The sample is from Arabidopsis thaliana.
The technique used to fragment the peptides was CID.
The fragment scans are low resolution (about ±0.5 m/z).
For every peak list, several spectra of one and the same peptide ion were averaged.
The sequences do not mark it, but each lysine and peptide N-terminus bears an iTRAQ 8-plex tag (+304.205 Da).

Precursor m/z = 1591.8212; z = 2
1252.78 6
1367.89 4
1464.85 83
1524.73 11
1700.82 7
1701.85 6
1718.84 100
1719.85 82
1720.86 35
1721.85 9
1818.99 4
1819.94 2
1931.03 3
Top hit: YLPLFWQLVPPSEEDTPEASAAYVR [0.60]
Labelled peaks: y(16) = 1718.84, b(9) = 1464.85, y(16) 13C = 1719.85, y(14) = 1524.73, y(16)-H2O = 1700.82, b(7) = 1252.78, y(18) = 1931.03